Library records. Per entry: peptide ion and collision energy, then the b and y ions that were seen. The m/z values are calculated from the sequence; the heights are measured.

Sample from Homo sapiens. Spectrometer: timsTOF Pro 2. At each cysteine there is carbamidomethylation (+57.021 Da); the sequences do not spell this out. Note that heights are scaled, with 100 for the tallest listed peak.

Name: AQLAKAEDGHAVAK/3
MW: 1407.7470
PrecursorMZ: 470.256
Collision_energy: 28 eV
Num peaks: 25
291.672 79 y6(2+)
313.187 60 b3
317.218 47 y3
349.185 39 y7(2+)
388.255 61 y4
449.225 96 y9(2+)
511.257 48 b10(2+)
513.272 51 y10(2+)
525.314 47 y5
546.775 76 b11(2+)
548.791 88 y11(2+)
582.336 66 y6
583.356 7 b6
596.309 73 b12(2+)
605.333 100 y12(2+)
631.828 76 b13(2+)
669.362 67 y13(2+)
697.363 91 y7
712.399 44 b7
826.405 47 y8
884.447 71 b9
897.442 44 y9
1021.506 53 b10
1025.537 44 y10
1096.575 49 y11

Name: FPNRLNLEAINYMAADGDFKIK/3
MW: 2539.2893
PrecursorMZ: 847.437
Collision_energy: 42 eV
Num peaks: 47
371.703 17 b6(2+)
388.292 14 y3
411.721 30 y7(2+)
428.245 6 b7(2+)
447.240 15 y8(2+)
482.759 29 y9(2+)
492.767 29 b8(2+)
515.273 16 b4
528.285 51 b9(2+)
535.360 30 y4
548.279 23 y10(2+)
584.827 18 b10(2+)
628.357 5 b5
629.810 11 y11(2+)
641.849 87 b11(2+)
650.387 25 y5
686.832 28 y12(2+)
707.409 54 y6
723.380 60 b12(2+)
742.399 17 b6
743.374 35 y13(2+)
778.893 16 y14(2+)
788.901 11 b13(2+)
822.436 34 y7
824.419 13 b14(2+)
843.414 4 y15(2+)
855.484 19 b7
893.473 59 y8
917.451 17 b16(2+)
945.962 9 b17(2+)
964.510 100 y9
984.526 25 b8
1003.475 9 b18(2+)
1013.519 10 y18(2+)
1055.563 72 b9
1091.570 5 y19(2+)
1095.550 33 y10
1141.057 16 b20(2+)
1168.647 34 b10
1197.118 4 y21(2+)
1197.599 16 b21(2+)
1258.614 20 y11
1282.690 17 b11
1372.657 10 y12
1445.754 14 b12
1485.741 10 y13
1576.794 8 b13

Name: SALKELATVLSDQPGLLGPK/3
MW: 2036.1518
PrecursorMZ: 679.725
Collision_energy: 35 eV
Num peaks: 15
400.255 54 b4
407.737 55 b8(2+)
462.761 62 y9(2+)
584.377 30 y6
614.843 58 b12(2+)
642.382 23 b6
681.429 66 y7
713.419 55 b7
809.488 58 y8
814.467 100 b8
913.535 50 b9
924.515 58 y9
1011.547 48 y10
1124.631 42 y11
1223.699 50 y12

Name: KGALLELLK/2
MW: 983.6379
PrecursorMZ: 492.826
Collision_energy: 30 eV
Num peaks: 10
373.281 53 y3
483.329 38 b5
502.324 47 y4
612.372 35 b6
615.408 100 y5
725.456 63 b7
728.492 35 y6
799.529 52 y7
838.540 56 b8
856.550 71 y8

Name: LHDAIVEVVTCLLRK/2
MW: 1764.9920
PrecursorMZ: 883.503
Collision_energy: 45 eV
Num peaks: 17
251.150 8 b2
366.177 58 b3
437.214 100 b4
550.298 67 b5
649.367 54 b6
689.413 39 y5
778.409 30 b7
790.460 48 y6
877.478 48 b8
889.529 84 y7
976.546 50 b9
988.597 38 y8
1117.640 61 y9
1216.708 61 y10
1329.792 17 y11
1400.829 61 y12
1515.856 52 y13

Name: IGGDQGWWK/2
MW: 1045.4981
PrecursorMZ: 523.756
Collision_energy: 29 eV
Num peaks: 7
333.192 56 y2
576.293 44 y4
704.352 46 y5
714.321 20 b7
819.378 27 y6
876.400 68 y7
933.421 100 y8

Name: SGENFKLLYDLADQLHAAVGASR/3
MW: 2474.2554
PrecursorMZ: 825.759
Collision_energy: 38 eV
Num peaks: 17
384.709 94 y8(2+)
388.146 65 b4
390.210 38 y4
489.278 21 y5
560.315 55 y6
631.352 50 y7
768.411 55 y8
776.394 48 b7
793.900 74 y15(2+)
850.442 30 y16(2+)
889.478 62 b8
906.984 85 y17(2+)
958.481 71 b17(2+)
971.031 100 y18(2+)
994.000 64 b18(2+)
1101.587 61 y20(2+)
1466.716 26 b13

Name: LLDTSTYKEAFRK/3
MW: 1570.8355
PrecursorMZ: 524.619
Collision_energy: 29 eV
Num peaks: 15
389.732 18 y6(2+)
450.282 20 y3
471.264 32 y7(2+)
521.319 28 y4
521.788 11 y8(2+)
526.269 26 b9(2+)
565.304 19 y9(2+)
615.828 46 y10(2+)
650.362 29 y5
673.341 100 y11(2+)
729.883 58 y12(2+)
778.457 34 y6
794.393 4 b7
941.520 36 y7
1129.600 18 y9

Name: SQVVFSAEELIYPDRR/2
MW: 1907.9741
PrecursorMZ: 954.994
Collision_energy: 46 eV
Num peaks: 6
315.166 93 b3
331.220 92 y2
414.235 100 b4
819.447 23 y6
932.531 53 y7
1203.626 32 b11